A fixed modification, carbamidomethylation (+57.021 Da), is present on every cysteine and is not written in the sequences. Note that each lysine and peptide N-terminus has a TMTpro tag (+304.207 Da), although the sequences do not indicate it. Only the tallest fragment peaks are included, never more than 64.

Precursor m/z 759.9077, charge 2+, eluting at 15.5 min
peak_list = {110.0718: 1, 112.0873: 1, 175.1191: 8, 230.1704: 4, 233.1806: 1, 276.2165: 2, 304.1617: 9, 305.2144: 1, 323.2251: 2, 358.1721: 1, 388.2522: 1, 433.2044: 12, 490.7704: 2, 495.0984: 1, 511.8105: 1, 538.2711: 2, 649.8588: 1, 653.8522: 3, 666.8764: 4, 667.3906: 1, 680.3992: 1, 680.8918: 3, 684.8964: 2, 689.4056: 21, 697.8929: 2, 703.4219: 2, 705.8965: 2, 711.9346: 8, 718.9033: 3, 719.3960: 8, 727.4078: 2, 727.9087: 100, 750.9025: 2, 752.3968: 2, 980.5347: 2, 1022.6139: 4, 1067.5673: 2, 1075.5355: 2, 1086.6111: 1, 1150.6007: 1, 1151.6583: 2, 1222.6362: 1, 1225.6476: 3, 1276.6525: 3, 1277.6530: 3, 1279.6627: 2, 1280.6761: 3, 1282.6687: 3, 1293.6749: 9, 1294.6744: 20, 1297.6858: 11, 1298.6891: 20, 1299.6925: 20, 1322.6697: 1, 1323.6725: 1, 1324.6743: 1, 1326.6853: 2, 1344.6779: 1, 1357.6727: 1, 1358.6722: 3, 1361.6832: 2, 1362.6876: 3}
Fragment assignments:
- y1 +R, 175.1191
- y2 +E, 304.1617
- y3 +E, 433.2044
- y5 +KD, 980.5347
- y5²⁺, 490.7704
- y6 +S, 1067.5673
- b4, 1086.6111
- b4-CH4SO, 1022.6139
- b5-CH4SO, 1151.6583
- b6-H2O, 1326.6853
- p-CH4SO²⁺, 727.9087
- p-H2O²⁺, 750.9025
- imm(R-NH3), 112.0873
- whole tag, 305.2144
Peptide candidates:
1. M(ox)SKDEER (0.90)
Formula: C50[13C]14H109N13[15N]4O22S; Monoisotopic mass: 1517.8005 Da; Precursor mass error: +0.2 ppm; Backbone bonds with an ion: 5 of 6; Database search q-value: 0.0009

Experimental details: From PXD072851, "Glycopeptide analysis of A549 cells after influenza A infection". Sample conditions: organism: Homo sapiens; influenza A virus; strain: A549; material: cells; fraction: F14. The protease here was trypsin. For these spectra the fragmentation method was HCD.